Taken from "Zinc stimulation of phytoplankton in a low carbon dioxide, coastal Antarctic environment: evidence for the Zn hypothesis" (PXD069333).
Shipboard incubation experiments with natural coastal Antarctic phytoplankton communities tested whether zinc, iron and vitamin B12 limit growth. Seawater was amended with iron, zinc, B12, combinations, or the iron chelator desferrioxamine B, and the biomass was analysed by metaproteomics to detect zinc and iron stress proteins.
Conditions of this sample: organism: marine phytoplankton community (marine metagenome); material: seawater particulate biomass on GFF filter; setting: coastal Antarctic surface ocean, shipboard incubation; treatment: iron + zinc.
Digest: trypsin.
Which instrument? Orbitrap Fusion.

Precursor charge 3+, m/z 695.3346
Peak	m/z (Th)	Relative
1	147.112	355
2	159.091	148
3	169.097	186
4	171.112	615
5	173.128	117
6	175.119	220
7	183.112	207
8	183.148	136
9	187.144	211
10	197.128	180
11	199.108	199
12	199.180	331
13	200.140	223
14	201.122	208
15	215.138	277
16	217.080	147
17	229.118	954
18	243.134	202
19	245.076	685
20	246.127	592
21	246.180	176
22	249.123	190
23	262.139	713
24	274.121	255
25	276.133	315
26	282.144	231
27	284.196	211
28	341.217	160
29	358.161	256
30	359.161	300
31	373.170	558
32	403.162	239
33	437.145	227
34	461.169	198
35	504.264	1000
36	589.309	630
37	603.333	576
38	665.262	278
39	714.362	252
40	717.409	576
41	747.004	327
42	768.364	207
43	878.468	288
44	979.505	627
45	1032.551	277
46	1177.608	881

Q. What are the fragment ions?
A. 147.112 -> y1+ +K | 262.139 -> y2+ +D | 504.264 -> y4+ +LE | 603.333 -> y5+ +V | 878.468 -> y7+ +FQ | 979.505 -> y8+ +T | 1177.608 -> y10+ +PT | 589.309 -> y10++ | 229.118 -> b2+ +ID | 358.161 -> b3+ +E | 665.262 -> b5+ +FC[Carbamidomethyl] | 373.170 -> y3-H2O+ | 714.362 -> y6-NH3+ | 201.122 -> a2+ | 171.112 -> int PT-CO | 199.108 -> int PT | 215.138 -> int LE-CO | 217.080 -> int DE-CO | 243.134 -> int LE | 245.076 -> int DE | 246.127 -> int C[Carbamidomethyl]L-CO | 249.123 -> int TF | 274.121 -> int C[Carbamidomethyl]L | 276.133 -> int FQ | 341.217 -> int QVL | 403.162 -> int C[Carbamidomethyl]LE | 437.145 -> int EFC[Carbamidomethyl]

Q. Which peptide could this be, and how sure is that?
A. IDEFC[Carbamidomethyl]LEPTTFQVLEDK (99%)

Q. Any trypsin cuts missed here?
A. Zero missed sites.

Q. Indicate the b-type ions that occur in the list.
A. b2, b3 and b5.